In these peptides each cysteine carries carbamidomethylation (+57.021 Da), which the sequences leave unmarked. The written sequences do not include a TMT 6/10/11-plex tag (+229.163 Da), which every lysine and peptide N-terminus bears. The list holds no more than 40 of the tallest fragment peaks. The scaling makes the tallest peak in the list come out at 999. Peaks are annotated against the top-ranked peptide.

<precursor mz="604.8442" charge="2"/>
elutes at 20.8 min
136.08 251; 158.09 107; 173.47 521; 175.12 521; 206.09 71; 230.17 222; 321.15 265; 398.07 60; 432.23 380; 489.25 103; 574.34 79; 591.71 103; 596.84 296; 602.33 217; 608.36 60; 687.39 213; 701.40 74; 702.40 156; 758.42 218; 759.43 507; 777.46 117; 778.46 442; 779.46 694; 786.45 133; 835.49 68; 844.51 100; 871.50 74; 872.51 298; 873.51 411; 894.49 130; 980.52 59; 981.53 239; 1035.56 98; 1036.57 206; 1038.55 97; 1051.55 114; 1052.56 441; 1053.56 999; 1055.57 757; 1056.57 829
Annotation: 136.08 -> immonium Y, 158.09 -> y1-17, 175.12 -> y1, 230.17 -> tag ion, 321.15 -> y2-17, 432.23 -> b2, 489.25 -> b3, 574.34 -> a4, 602.33 -> b4, 701.40 -> b5, 758.42 -> b6, 777.46 -> y7, 871.50 -> b7
Proposed peptide: SDGIVGLYR (prob. 99%)
Modifications: only the fixed ones
Chemical formula: C51[13C]4H90N13[15N]O16
Precursor mass error: -2.1 ppm
Matched intensity: 24%
Bond coverage: 7 of 8
Organism: Chaetomium thermophilum
Observed mass: 1207.674 Da

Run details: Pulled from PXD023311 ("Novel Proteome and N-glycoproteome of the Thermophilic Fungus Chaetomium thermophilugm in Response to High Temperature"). Sample: Thermochaetoides thermophila. Conditions of this sample: strain: CGMCC 3.17990; material: mycelium; medium: CCM medium; time: 3 days growth; temperature: 30, 50 and 55 °C mixed in one TMT set; fraction: 9. Enzyme: trypsin. Instrument and fragmentation method: Q Exactive Plus, HCD.